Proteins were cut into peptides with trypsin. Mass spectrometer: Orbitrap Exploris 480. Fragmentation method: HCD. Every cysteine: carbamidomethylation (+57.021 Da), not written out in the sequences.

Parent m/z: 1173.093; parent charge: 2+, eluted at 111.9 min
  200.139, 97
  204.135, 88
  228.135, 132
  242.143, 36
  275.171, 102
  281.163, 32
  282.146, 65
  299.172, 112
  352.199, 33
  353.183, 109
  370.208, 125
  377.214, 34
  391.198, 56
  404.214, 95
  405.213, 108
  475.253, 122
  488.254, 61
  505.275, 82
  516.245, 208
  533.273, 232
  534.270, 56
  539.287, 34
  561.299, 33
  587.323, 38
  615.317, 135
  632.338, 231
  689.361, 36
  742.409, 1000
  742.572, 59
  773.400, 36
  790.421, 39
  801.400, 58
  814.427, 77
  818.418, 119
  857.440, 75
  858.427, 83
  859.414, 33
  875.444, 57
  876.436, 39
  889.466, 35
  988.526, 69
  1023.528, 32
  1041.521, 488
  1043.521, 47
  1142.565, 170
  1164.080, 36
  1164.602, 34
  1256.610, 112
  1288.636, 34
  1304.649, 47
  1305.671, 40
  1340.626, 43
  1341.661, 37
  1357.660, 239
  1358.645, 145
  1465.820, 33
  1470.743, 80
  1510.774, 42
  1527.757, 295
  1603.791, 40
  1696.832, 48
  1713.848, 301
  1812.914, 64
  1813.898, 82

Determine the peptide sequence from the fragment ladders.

The neutral mass is 2344.171 Da for the 2+ precursor at m/z 1173.093.

y series, reading in from the C-terminus, initial value water plus a proton (19.018):
y2 204.135: +185.117 = a gap consistent with G + K
y3 275.171: +71.036 = A
y4 404.214: +129.043 = E
y5 475.253: +71.039 = A
y 742.409: +267.156 = unidentified residues
y 857.440: +115.031 = D
y 1041.521: +184.081 = a gap consistent with P + S
y 1142.565: +101.044 = T
y 1256.610: +114.045 = N
y 1357.660: +101.050 = T
y 1470.743: +113.083 = L/I
y 1527.757: +57.014 = G
y 1713.848: +186.091 = W
y 1812.914: +99.066 = V
Gap from the last y ion to MH+: 532.26 = unidentified residues

In the b series, reading runs from the N-terminus and begins at a proton (1.007):
b2 228.135: +227.128 = a gap consistent with A + R, or L/I + N, or Q + V
b3 299.172: +71.037 = A
b4 370.208: +71.036 = A
b5 533.273: +163.065 = Y
b6 632.338: +99.065 = V
b7 818.418: +186.080 = W
b8 875.444: +57.026 = G
b9 988.526: +113.082 = L/I
b 1304.649: +316.123 = a gap consistent with C(+57.02) + R

Together the steps give <227.128>AAYVWGLTNT<184.081>D<267.156>AEA<185.117>, with each open stretch written as its mass. Any L could be I.

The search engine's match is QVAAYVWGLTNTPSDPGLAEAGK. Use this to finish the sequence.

QV weighs 227.127, for the gap of 227.128.
PS weighs 184.085, for the gap of 184.081.
PGL weighs 267.158, for the gap of 267.156.
GK weighs 185.116, for the gap of 185.117.
Peptide mass: 2344.170 Da (calculated).

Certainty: firm
Matched peaks: 200.14 -> a_2, 204.14 -> y_2, 228.14 -> b_2, 275.17 -> y_3, 281.16 -> b_3-H2O, 282.15 -> b_3-NH3, 299.17 -> b_3, 352.20 -> b_4-H2O, 353.18 -> b_4-NH3, 370.21 -> b_4, 404.21 -> y_4, 405.21 -> int. VAAY, 475.25 -> y_5, 505.28 -> a_5, 516.25 -> b_5-NH3, 533.27 -> b_5, 615.32 -> b_6-NH3, 632.34 -> b_6, 742.41 -> y_8, 790.42 -> a_7, 801.40 -> b_7-NH3, 818.42 -> b_7, 857.44 -> y_9, 875.44 -> b_8, 988.53 -> b_9, 1041.52 -> y_11, 1142.57 -> y_12, 1164.08 -> precursor-H2O++, 1256.61 -> y_13, 1304.65 -> b_12, 1340.63 -> y_14-NH3, 1357.66 -> y_14, 1470.74 -> y_15, 1527.76 -> y_16, 1603.79 -> b_15, 1696.83 -> y_17-NH3, 1713.85 -> y_17, 1812.91 -> y_18